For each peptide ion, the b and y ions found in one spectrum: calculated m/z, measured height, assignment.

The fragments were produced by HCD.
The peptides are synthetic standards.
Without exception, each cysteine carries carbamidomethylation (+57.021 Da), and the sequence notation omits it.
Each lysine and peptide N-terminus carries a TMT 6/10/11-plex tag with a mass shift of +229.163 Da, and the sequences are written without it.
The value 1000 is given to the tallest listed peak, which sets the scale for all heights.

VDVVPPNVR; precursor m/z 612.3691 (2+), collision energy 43
175.119;490 <y1>
274.187;100 <y2>
329.239;170 <b1>
388.230;30 <y3>
444.266;1000 <b2>
485.283;80 <y4>
543.334;640 <b3>
582.336;440 <y5>
642.402;520 <b4>
681.404;70 <y6>
780.473;260 <y7>
895.500;100 <y8>
950.551;10 <b7>

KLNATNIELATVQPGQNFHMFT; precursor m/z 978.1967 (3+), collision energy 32
398.174;10 <y3>
407.781;30 <b3(2+)>
443.300;40 <b4(2+)>
493.824;70 <b5(2+)>
535.233;110 <y4>
539.742;30 <y9(2+)>
550.845;410 <b6(2+)>
587.428;20 <b1>
607.387;290 <b7(2+)>
653.306;40 <y11(2+)>
671.908;1000 <b8(2+)>
682.302;60 <y5>
700.512;10 <b2>
728.450;580 <b9(2+)>
763.969;500 <b10(2+)>
796.345;30 <y6>
814.493;290 <b11(2+)>
864.027;50 <b12(2+)>
885.592;20 <b4>
924.403;20 <y7>
928.056;140 <b13(2+)>
981.425;20 <y8>
986.640;20 <b5>
1078.477;350 <y9>
1100.683;50 <b6>
1199.678;20 <b18(2+)>
1206.536;20 <y10>
1213.767;30 <b7>
1305.604;30 <y11>
1342.809;50 <b8>
1406.652;30 <y12>
1455.894;20 <b9>
1477.689;30 <y13>
1526.931;20 <b10>
1590.773;10 <y14>

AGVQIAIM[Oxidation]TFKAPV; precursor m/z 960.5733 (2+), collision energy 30
215.139;233 <y2>
301.207;433 <b1>
358.229;300 <b2>
457.297;800 <b3>
585.356;1000 <b4>
643.434;367 <y4>
698.440;867 <b5>
732.428;67 <y11(2+)>
769.477;733 <b6>
790.502;300 <y5>
817.989;400 <b11(2+)>
853.507;567 <b12(2+)>
882.561;567 <b7>
891.550;267 <y6>
902.034;67 <b13(2+)>
1029.596;200 <b8>
1038.586;200 <y7>
1130.644;100 <b9>
1151.670;100 <y8>
1222.707;233 <y9>
1277.713;67 <b10>

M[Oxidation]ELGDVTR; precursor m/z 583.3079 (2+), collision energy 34
175.119;420 <y1>
276.167;40 <y2>
375.235;1000 <y3>
377.206;50 <b1>
490.262;10 <y4>
506.248;60 <b2>
547.283;60 <y5>
619.332;30 <b3>
660.367;160 <y6>
676.354;20 <b4>
789.410;110 <y7>
791.381;290 <b5>
890.449;70 <b6>
991.497;30 <b7>